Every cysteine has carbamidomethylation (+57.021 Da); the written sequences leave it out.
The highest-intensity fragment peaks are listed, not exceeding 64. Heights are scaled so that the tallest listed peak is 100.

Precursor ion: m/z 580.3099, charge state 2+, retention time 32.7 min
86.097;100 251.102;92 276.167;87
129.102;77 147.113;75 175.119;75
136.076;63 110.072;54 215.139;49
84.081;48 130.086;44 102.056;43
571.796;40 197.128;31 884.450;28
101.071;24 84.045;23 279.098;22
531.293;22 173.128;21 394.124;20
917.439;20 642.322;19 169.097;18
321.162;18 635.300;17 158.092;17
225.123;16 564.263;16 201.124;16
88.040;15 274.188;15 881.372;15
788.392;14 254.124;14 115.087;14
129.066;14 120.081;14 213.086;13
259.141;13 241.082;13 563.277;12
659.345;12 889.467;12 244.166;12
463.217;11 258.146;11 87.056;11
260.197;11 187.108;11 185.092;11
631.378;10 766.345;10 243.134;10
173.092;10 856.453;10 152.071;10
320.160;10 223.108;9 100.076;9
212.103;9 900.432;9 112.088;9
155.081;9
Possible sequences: {"NREELIETR": "confident"}
Mods: none
Molecular formula: C47H82N16O18
Backbone bonds with an ion: 5 of 8
Protein match: FYVE-type domain-containing protein (rabn-5, Q19088)
Taxon: Caenorhabditis elegans
Observed mass: 1158.605 Da
Order not shown by the fragments: N1-R2, I6-E7
Fragment matches:
- imm. L/I, 86.097
- y2, 276.167
- y1, 175.119
- imm. E, 102.056
- precursor-NH3^2, 571.796
- b7, 884.450
- imm. E-H2O, 84.045
- b5, 642.322
- y1-NH3, 158.092
- b2-NH3, 254.124
- y2-NH3, 259.141
- y7, 889.467
- a1, 87.056
- y5, 631.378
- a7, 856.453
- imm. R-NH3, 112.088
Probably co-isolated: EIEEQGAEVR, 2+, precursor 580.28. Ions: b2 243.134, y2 274.188, y5 531.293, y6 659.345, y7 788.392, y8 917.439

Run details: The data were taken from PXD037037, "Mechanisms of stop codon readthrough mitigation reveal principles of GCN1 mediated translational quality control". Species listed for the study: Caenorhabditis elegans and Homo sapiens. Cleaved with trypsin. The fragmentation method was HCD, and the measurements were made on Q Exactive HF.